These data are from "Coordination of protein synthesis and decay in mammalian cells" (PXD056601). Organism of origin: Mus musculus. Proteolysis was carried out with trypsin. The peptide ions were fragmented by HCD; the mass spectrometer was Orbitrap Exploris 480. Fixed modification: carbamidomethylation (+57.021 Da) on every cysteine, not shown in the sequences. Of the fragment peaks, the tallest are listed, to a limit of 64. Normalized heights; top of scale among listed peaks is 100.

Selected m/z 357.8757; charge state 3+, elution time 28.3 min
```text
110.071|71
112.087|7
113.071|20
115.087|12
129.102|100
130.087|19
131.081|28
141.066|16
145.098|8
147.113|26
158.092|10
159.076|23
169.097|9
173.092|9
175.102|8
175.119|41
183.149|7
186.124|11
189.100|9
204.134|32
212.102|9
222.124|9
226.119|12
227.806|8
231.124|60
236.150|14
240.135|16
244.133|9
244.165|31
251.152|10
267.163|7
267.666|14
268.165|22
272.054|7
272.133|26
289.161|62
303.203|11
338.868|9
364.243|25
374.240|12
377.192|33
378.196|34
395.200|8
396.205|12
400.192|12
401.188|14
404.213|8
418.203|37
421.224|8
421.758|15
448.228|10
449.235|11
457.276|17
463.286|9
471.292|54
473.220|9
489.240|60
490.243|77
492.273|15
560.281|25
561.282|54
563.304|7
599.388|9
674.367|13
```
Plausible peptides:
1. GTADKKPAVGK - 99%
Monoisotopic mass: 1070.6084 Da
Mass error: -2.9 ppm
Explained intensity: 32%
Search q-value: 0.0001
Observed mass: 1070.605 Da
Stretches of unproven order: none
Identified fragments: 129.102 = y1-H2O+; 130.087 = y1-NH3+; 131.081 = a2+; 141.066 = b2-H2O+; 147.113 = y1+; 159.076 = b2+; 186.124 = y2-H2O+; 204.134 = y2+; 212.102 = b3-H2O+; 236.150 = y5++; 268.165 = int PAV; 303.203 = y3+; 338.868 = y10+++; 364.243 = y7++; 374.240 = y4+; 421.758 = y8++; 457.276 = y9++; 471.292 = y5+; 599.388 = y6+